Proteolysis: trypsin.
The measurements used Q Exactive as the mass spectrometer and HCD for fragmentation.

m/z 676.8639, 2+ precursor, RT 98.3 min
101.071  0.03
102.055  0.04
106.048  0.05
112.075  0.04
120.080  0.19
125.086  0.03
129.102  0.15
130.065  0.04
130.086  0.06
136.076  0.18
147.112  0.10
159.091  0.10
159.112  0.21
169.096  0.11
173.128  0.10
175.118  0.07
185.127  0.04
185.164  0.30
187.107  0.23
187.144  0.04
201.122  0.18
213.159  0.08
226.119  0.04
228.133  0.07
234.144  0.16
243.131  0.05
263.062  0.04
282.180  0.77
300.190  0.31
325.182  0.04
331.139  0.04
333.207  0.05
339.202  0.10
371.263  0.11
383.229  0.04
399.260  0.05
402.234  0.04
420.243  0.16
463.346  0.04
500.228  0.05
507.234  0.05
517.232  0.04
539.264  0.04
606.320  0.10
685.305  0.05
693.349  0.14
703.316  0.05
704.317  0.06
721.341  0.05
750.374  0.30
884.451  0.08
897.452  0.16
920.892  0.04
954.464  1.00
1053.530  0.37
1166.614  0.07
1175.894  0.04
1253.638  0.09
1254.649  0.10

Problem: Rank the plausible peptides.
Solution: VSLVGFGSWSVSK
Estimated confidence: 99%

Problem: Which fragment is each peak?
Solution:
y1 147.11
y2 234.14
y3 333.21
y4 420.24
y5 606.32
y6 693.35
y7 750.37
y9 954.46
y10 1053.53
y11 1166.61
y12 1253.64
b2 187.11
b3 300.19
b4 399.26
y1-18 129.10
y1-17 130.09
y4-18 402.23
b2-18 169.10
b3-18 282.18
a2 159.11
a4 371.26
internal-SL-28 173.13
internal-LV-28 185.16
internal-SL 201.12
internal-LV 213.16
internal-GSW 331.14
F immonium 120.08
W immonium 159.09
y12 iso1 1254.65

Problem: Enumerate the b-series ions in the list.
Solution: b2, b3 and b4.

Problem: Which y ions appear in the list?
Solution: y1, y2, y3, y4, y5, y6, y7, y9, y10, y11 and y12.